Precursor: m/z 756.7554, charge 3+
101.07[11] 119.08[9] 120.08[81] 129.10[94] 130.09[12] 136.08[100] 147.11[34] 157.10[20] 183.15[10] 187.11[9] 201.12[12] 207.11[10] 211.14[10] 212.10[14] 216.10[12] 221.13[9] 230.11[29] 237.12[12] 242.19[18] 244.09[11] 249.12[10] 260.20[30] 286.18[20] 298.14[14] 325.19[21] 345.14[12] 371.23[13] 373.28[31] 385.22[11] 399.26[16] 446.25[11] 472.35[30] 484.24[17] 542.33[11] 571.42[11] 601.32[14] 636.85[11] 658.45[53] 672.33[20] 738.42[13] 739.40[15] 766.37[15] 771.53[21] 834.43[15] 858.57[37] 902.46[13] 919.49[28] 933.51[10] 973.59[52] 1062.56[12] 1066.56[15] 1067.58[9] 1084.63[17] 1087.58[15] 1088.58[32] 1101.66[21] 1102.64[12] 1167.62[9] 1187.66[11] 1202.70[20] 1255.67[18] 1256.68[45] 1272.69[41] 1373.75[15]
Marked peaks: 147.11 (y1 +K) | 260.20 (y2 +L) | 373.28 (y3 +I) | 472.35 (y4 +V) | 571.42 (y5 +V) | 658.45 (y6 +S) | 771.53 (y7 +L) | 858.57 (y8 +S) | 973.59 (y9 +D) | 1101.66 (y10 +Q) | 1202.70 (y11 +T) | 242.19 (b2 +IK) | 371.23 (b3 +E) | 919.49 (b8) | 1066.56 (b9 +F) | 1167.62 (b10 +T) | 129.10 (y1-18) | 130.09 (y1-17) | 1084.63 (y10-17) | 542.33 (y10-18^2) | 738.42 (b7-18) | 739.40 (b7-17) | 902.46 (b8-17) | 187.11 (internal SV) | 201.12 (internal SL) | 212.10 (internal TQ-18) | 216.10 (internal NT) | 221.13 (internal FT-28) | 230.11 (internal TQ) | 244.09 (internal QD) | 249.12 (internal FT) | 286.18 (internal SVV) | 345.14 (internal TQD) | 399.26 (internal LSVV) | 101.07 (imm. Q) | 120.08 (imm. F) | 136.08 (imm. Y)
Plausible peptides:
* IKEVANTYFTQDSLSVVILK [high, 99%]
Modified residues: none | Mass error: +1.4 ppm | Share of listed intensity explained: 68% | Bond coverage: 14 of 19

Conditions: Origin (species): Helicobacter cinaedi CCUG 18818 = ATCC BAA-847. Sample details: strain: ATCC BAA-847. The protease used was trypsin. Mass spectrometer: Q Exactive HF.